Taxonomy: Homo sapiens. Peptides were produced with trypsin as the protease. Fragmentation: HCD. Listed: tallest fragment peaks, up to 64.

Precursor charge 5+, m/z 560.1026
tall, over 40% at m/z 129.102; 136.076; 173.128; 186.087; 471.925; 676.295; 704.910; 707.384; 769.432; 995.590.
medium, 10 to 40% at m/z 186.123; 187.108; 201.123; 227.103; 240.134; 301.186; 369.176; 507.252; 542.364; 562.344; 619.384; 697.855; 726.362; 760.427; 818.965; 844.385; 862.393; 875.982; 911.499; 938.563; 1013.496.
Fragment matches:
y3 +GPK: 301.186
y5 +IK: 542.364
y9: 938.563
y10 +G: 995.590
y11++ +K: 562.344
y14++ +GDL: 704.910
y15++ +E: 769.432
y16++ +V: 818.965
y17++ +N: 875.982
y18++ +A: 911.499
b6: 676.295
b8 +VS: 862.393
y1-H2O: 129.102
y15-H2O++: 760.427
b8-H2O: 844.385
int SL-CO: 173.128
int AN: 186.087
int KG: 186.123
int VS: 187.108
int SL: 201.123
Suggested sequence: M[+15.9949]KGEVDVSLANVEGDLKGPALDIKGPK
How sure: good
Alternatives: none in contention
Modifications: oxidation on M1; Calculated monoisotopic mass: 2795.4739 Da; Precursor error: +1.0 ppm; Explained intensity: 68%; Protein match: Neuroblast differentiation-associated protein AHNAK (AHNAK, Q09666); Position in protein: 3233-3259; Neutral mass: 2795.477 Da; Residues whose order the peaks leave open: M1-D6, V7-S8, G14-L16, P19-D22, I23-K24, G25-K27